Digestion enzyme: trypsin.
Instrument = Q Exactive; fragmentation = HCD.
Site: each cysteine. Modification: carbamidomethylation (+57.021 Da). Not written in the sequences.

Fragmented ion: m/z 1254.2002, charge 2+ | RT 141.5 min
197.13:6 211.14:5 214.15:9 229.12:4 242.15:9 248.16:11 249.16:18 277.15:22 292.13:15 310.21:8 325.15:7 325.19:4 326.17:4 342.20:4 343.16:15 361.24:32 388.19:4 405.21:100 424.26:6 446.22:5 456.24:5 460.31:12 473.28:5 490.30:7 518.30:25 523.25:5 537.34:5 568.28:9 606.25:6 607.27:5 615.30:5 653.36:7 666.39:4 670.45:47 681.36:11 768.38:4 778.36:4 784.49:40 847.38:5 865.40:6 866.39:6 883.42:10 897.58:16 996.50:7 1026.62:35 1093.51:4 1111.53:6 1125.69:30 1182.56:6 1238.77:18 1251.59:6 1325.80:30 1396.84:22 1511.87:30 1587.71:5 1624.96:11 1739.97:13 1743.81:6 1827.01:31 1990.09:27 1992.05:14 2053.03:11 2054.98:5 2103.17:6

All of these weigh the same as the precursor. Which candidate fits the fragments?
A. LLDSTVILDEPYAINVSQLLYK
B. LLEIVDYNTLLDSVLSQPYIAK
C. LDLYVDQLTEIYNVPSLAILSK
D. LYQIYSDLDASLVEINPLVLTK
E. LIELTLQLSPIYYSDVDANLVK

Which one? D, LYQIYSDLDASLVEINPLVLTK. Matching b and y ions: 1 for A, 0 for B, 3 for C, 25 for D and 0 for E.

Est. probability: 0.90
Annotated peaks: internal PL at 211.14, internal QI-CO at 214.15, internal DL at 229.12, internal QI at 242.15, y2 at 248.16, a2 at 249.16, b2 at 277.15, internal YQ at 292.13, internal PLV at 310.21, internal INP at 325.19, internal LVE at 342.20, y3 at 361.24, b3-NH3 at 388.19, b3 at 405.21, internal NPLV at 424.26, internal VEIN at 456.24, y4 at 460.31, a4 at 490.30, b4 at 518.30, internal YQIY at 568.28, a5 at 653.36, y6 at 670.45, b5 at 681.36, y7 at 784.49, b7-NH3 at 866.39, b7 at 883.42, y8 at 897.58, b8 at 996.50, y9 at 1026.62, b9-H2O at 1093.51, b9 at 1111.53, y10 at 1125.69, b10 at 1182.56, y11 at 1238.77, b11-H2O at 1251.59, y12 at 1325.80, y13 at 1396.84, y14 at 1511.87, y15 at 1624.96, y16 at 1739.97, y17 at 1827.01, y18 at 1990.09, y19 at 2103.17